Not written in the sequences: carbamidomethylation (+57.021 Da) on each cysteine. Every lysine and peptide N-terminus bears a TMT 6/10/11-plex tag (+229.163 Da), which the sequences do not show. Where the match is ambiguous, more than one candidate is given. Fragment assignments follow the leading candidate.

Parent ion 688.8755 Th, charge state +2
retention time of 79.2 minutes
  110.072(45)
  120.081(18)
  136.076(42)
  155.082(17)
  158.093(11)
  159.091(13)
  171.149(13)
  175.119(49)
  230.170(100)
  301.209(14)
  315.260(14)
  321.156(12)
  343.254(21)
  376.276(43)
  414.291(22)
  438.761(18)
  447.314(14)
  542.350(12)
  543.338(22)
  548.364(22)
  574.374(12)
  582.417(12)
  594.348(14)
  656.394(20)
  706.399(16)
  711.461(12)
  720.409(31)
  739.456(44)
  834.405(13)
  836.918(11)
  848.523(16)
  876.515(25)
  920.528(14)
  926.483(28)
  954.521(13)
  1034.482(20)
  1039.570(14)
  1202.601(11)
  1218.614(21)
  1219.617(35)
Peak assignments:
- Y immonium, 136.076
- y1-NH3, 158.093
- y1, 175.119
- whole tag, 230.170
- a1, 315.260
- y2-NH3, 321.156
- b1, 343.254
- b2, 414.291
- b3, 543.338
- b4, 706.399
- y6, 834.405
- b6, 926.483
- y8, 1034.482
- b7, 1039.570
Call: LAEYYGLYR
Match confidence: 99%
Error: +1.9 ppm; Explained intensity: 42%; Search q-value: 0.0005; Neutral mass: 1375.736 Da

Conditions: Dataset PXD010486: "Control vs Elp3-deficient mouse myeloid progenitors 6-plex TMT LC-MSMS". Material from Mus musculus was analysed. Sample conditions: material: bone marrow myeloid progenitor cells (Lineage- Sca1- Kit+); genotypes mixed: control (Elp3 floxed) and Elp3-deficient (Elp3 floxed vav-iCre), 3 each. Proteins were digested with trypsin. Acquisition was done on Q Exactive.